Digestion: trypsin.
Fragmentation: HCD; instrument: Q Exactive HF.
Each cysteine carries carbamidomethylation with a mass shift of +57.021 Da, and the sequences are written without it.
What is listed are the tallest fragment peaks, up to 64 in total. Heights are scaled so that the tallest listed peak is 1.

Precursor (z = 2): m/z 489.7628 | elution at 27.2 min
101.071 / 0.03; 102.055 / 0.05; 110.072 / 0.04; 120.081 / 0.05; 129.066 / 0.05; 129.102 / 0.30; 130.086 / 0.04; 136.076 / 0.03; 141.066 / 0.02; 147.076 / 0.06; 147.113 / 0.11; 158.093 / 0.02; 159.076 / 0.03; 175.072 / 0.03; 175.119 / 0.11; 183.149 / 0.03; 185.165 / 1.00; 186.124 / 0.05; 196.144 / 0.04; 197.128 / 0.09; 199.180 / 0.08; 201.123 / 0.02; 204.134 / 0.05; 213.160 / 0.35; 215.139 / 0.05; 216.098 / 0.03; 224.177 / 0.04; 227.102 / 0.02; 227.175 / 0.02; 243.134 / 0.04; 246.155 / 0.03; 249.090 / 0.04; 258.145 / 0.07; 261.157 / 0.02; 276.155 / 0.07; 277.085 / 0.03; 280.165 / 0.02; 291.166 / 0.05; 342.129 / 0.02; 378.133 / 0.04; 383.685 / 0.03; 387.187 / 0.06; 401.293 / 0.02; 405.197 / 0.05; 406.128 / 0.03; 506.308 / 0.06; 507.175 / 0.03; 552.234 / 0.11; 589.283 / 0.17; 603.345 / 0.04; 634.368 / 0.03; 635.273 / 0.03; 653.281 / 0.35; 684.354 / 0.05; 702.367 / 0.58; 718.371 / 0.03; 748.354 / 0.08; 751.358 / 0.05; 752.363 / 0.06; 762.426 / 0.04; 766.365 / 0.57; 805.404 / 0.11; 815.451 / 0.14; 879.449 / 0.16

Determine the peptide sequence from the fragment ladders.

The precursor sits at m/z 489.7628 with charge 2+, so the neutral mass is 977.511 Da.

y series, C-terminal end first, starting from the mass of water plus a proton (19.018):
y1 147.113: +128.095 = K
y2 276.155: +129.042 = E
y3 405.197: +129.042 = E
y4 552.234: +147.037 = M(+15.99)
y5 653.281: +101.047 = T
y6 766.365: +113.084 = L/I
y7 879.449: +113.084 = L/I
How far from the last y ion to MH+? 99.07 = V

The match is the peptide VLLTM[Oxidation]EEK. Its calculated mass is 977.510 Da. Caveat: nothing in these steps tells L from I.

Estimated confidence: almost certain, 99%
Peak identities: 102.055 (imm(E)); 129.102 (y1-H2O); 130.086 (y1-NH3); 147.113 (y1); 185.165 (a2); 197.128 (internal-LT-H2O); 199.180 (internal-LL-CO); 213.160 (b2); 215.139 (internal-LT); 227.175 (internal-LL); 249.090 (internal-TM[Oxidation]); 258.145 (y2-H2O); 276.155 (y2); 277.085 (internal-M[Oxidation]E); 378.133 (internal-TM[Oxidation]E); 383.685 (y6²⁺); 387.187 (y3-H2O); 405.197 (y3); 406.128 (internal-M[Oxidation]EE); 507.175 (internal-TM[Oxidation]EE); 552.234 (y4); 589.283 (y5-CH4SO); 635.273 (y5-H2O); 653.281 (y5); 702.367 (y6-CH4SO); 748.354 (y6-H2O); 766.365 (y6); 815.451 (y7-CH4SO); 879.449 (y7)